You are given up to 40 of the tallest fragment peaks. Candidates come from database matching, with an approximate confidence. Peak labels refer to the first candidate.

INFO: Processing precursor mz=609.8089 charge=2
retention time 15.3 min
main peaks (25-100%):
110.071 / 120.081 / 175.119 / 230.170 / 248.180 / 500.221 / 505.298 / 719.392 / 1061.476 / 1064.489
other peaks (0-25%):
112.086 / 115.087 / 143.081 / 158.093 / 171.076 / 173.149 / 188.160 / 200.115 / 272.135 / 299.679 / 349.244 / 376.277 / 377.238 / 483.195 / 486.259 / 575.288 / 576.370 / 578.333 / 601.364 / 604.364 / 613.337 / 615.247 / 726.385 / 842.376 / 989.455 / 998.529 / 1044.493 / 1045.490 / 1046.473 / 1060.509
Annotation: 112.086 [imm. R-NH3] | 120.081 [imm. F] | 158.093 [y1-NH3] | 175.119 [y1] | 230.170 [whole tag] | 272.135 [y2] | 349.244 [a1] | 377.238 [b1] | 483.195 [y4-NH3] | 500.221 [y4] | 505.298 [b2] | 576.370 [a3] | 604.364 [b3] | 615.247 [y5] | 719.392 [b4] | 842.376 [y7] | 1044.493 [b7]
Putative IDs:
1. [TMT6plex]-FQVDNNN[Ammonia-loss]R: 30%
2. [TMT6plex]-FQVDN[Ammonia-loss]NNR: 25%
3. [TMT6plex]-FQVDNN[Ammonia-loss]NR: 25%
4. none of these: 20%
Precursor neutral mass: 1217.603 Da

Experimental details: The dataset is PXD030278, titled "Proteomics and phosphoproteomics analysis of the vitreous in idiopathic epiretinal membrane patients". Source species: Homo sapiens. Protease used: trypsin. Fragmentation was carried out by HCD, with Orbitrap Exploris 480 as the instrument.